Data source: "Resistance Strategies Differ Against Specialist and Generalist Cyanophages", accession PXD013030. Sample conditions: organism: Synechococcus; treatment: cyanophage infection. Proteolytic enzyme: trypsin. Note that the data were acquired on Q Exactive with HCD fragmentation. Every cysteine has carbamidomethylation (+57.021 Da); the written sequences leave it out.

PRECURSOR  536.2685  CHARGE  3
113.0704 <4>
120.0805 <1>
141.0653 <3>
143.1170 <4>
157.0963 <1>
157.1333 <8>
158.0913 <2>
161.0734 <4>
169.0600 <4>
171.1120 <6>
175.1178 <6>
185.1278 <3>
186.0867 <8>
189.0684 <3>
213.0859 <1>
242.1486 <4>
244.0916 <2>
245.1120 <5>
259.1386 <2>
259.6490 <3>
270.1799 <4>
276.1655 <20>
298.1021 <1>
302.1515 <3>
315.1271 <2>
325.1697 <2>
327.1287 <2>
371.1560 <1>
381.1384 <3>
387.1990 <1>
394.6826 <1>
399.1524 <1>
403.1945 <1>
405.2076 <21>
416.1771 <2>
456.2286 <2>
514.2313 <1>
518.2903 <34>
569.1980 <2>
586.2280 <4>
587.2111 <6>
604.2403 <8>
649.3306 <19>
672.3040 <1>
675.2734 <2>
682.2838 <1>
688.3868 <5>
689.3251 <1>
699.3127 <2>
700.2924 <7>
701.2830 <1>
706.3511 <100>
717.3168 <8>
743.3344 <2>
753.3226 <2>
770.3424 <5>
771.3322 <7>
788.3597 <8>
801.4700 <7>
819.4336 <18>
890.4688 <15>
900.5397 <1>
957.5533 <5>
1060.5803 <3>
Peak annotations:
706.3511 y6
518.2903 y4
405.2076 y3
276.1655 y2
649.3306 y5
819.4336 y7
890.4688 y8
604.2403 b6
788.3597 b8
186.0867 b2
157.1333 int IA-28
717.3168 b7
700.2924 b7-17
771.3322 b8-17
175.1178 y1
587.2111 b6-17
770.3424 b8-18
586.2280 b6-18
169.0600 b2-17
161.0734 int MG-28
242.1486 int GIA
1060.5803 y10
259.6490 y4^2
189.0684 int MG
302.1515 int MGI
185.1278 int IA
315.1271 b3
158.0913 a2
259.1386 y2-17
699.3127 b7-18
416.1771 b4
244.0916 int NE
325.1697 y5^2
689.3251 y6-17
387.1990 y3-18
298.1021 b3-17
399.1524 b4-17
Call: ANETMGIALGMIETR [99%]
Modified residues: none | Precursor mass error: -1.1 ppm | Matched intensity: 83% | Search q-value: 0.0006
Probably co-isolated: IGVLEALIDK/2 at m/z 535.83, with b2 171.1120, b3 270.1799, y6 688.3868, y7 801.4700, y8 900.5397, y9 957.5533